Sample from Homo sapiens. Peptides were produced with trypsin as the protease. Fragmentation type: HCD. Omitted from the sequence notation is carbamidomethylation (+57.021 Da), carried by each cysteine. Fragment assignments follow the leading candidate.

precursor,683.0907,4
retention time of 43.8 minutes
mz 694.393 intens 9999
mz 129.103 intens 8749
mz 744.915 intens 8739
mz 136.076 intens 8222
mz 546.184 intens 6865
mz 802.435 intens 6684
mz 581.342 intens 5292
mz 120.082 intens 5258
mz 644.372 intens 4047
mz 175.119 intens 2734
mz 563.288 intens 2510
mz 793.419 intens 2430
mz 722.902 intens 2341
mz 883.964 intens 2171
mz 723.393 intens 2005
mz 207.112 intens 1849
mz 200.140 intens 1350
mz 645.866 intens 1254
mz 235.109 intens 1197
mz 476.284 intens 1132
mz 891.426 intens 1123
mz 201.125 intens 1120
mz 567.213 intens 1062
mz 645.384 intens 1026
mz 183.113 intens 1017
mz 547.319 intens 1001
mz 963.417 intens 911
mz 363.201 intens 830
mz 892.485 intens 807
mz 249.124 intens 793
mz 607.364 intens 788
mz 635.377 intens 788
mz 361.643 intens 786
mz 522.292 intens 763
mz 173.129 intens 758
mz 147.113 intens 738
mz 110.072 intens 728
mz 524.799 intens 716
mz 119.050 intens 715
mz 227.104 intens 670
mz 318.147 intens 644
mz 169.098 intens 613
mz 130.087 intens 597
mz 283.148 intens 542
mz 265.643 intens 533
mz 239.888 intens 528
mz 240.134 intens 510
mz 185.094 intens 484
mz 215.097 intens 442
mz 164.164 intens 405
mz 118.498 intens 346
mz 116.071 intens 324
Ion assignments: y1 175.119, y3 363.201, y4 476.284, y5 547.319, y6 644.372, y8 892.485, y9²⁺ 524.799, y10²⁺ 581.342, y11²⁺ 645.866, y12²⁺ 694.393, y13²⁺ 744.915, y14²⁺ 802.435, y15²⁺ 883.964, b2 200.140, b5 563.288, y14-H2O²⁺ 793.419, b2-NH3 183.113, int. PA 169.098, int. LS-CO 173.129, int. LS 201.125, int. SF-CO 207.112, int. PE 227.104, int. SF 235.109, int. TF 249.124, immonium F 120.082, immonium Y 136.076
Likeliest peptide: AKSFEGNNNYDTPELRTFPALSTR with an M+1 precursor
Estimated probability: 70%
Alternative assignments: AKSFEGN[Deamidated]NNYDTPELRTFPALSTR, 5%; AKSFEGNNN[Deamidated]YDTPELRTFPALSTR, 5%; AKSFEGNN[Deamidated]NYDTPELRTFPALSTR, 5%
Protein match: Neuropilin-1 (NRP1, O14786)
Position in protein: 537-560
Protein's organism: Homo sapiens